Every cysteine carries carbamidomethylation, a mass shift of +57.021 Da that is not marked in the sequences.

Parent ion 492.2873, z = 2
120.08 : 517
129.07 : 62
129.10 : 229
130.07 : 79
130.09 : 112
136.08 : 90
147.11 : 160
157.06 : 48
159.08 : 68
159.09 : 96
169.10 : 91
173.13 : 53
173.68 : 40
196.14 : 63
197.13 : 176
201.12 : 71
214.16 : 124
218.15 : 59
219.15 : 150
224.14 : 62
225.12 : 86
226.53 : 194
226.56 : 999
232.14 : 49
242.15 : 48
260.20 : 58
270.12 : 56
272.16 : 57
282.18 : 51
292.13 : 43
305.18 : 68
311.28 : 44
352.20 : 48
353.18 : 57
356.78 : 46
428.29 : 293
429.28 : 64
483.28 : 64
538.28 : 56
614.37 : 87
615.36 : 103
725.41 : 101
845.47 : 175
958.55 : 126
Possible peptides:
#1 QLQWPALK, probability 99%
Formula: C47H74N12O11
Calculated monoisotopic mass: 982.5600 Da
Intensity explained: 33%
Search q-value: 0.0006
Neutral mass: 982.560 Da
Residues whose order the peaks leave open: Q1-L2, P5-A6
Peak identities: 129.10 [y1-H2O], 130.09 [y1-NH3], 147.11 [y1], 159.09 [Imm-W], 214.16 [a2], 224.14 [b2-H2O], 225.12 [b2-NH3], 242.15 [b2], 260.20 [y2], 282.18 [PAL internal], 352.20 [b3-H2O], 353.18 [b3-NH3], 428.29 [y4], 483.28 [p-H2O++], 538.28 [b4-H2O], 614.37 [y5], 725.41 [y6-NH3]

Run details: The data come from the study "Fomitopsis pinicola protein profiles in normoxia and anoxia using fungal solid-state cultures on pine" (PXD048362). The sample under study is from Fomitopsis pinicola. Proteins were digested with trypsin. Measurements were performed with Orbitrap Exploris 480 as the instrument.